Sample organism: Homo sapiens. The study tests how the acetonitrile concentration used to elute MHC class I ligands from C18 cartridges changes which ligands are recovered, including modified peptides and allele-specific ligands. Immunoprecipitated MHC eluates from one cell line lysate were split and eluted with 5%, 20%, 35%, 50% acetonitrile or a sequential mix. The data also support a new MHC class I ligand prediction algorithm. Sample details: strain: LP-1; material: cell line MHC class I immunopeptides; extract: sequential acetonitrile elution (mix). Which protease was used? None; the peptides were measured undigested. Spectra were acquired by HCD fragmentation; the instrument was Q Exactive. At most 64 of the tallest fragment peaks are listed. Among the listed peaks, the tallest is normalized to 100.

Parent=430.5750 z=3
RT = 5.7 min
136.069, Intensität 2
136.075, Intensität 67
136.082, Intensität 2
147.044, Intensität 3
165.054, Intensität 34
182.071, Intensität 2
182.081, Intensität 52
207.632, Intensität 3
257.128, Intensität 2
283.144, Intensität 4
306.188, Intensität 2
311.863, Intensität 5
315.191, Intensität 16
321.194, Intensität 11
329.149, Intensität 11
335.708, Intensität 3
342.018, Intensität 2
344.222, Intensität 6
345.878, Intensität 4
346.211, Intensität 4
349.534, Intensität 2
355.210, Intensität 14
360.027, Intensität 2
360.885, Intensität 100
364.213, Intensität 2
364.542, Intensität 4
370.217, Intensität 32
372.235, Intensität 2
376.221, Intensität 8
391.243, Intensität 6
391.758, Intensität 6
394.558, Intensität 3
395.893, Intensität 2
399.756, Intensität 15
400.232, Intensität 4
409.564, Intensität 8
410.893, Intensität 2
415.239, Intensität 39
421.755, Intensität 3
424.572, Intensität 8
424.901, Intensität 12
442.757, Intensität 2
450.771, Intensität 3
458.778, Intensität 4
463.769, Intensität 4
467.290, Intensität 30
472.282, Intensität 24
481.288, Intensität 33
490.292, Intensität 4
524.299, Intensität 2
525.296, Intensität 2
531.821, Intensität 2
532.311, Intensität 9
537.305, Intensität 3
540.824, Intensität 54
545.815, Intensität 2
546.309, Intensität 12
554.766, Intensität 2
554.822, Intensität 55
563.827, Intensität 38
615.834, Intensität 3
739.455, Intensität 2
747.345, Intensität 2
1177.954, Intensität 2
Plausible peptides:
1) RTRKQKYFY 0.98
Matched intensity: 38%; Backbone bonds with an ion: 5 of 8; Source protein: Dual specificity protein kinase CLK3 (CLK3, P49761); Taxon: Homo sapiens; Precursor neutral mass: 1288.703 Da
Marked peaks: {"136.075": "Imm-Y", "182.081": "y1", "207.632": "b3²⁺", "329.149": "y2", "335.708": "b5²⁺", "391.243": "b6-NH3²⁺", "399.756": "b6²⁺", "424.572": "precursor-H2O³⁺", "424.901": "precursor-NH3³⁺", "472.282": "b7-H2O²⁺", "481.288": "b7²⁺", "545.815": "b8-H2O²⁺", "546.309": "b8-NH3²⁺", "554.822": "b8²⁺"}